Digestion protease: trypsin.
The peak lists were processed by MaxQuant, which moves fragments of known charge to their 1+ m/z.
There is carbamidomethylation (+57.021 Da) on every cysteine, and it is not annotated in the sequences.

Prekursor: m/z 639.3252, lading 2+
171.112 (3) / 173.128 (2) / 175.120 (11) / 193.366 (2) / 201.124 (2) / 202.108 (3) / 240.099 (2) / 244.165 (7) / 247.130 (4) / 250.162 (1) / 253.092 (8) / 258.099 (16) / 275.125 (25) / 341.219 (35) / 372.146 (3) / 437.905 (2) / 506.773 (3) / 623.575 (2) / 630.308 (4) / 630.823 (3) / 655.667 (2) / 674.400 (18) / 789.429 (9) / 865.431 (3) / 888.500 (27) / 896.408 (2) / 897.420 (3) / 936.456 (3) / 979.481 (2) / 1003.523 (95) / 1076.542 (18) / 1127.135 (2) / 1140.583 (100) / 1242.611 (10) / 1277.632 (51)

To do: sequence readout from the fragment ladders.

The precursor at m/z 639.3252, charge 2+, has a neutral mass of 1276.636 Da.

y fragments, read from the C-terminus, starting with one water and one proton (19.018):
y1 175.120: +156.102 = R
y ion 674.400: +499.280 = residues left unassigned
y ion 789.429: +115.029 = D
y ion 888.500: +99.071 = V
y ion 1003.523: +115.023 = D
y ion 1140.583: +137.060 = H
What is left from the last y ion to MH+: 137.06 = H

Reading, N- to C-terminus: HHDVD(499.280 Da)R (unresolved stretches are given as masses).

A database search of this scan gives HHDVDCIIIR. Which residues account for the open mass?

The gap of 499.280 is C(cam)III, calculated 499.283.
Total: 1276.635 Da calculated, 1276.636 Da from the precursor.

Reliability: 99%
Annotation: 175.120 y1; 674.400 y5; 789.429 y6; 888.500 y7; 1003.523 y8; 1140.583 y9; 275.125 b2; 372.146 b3-18; 247.130 a2; 253.092 int. HD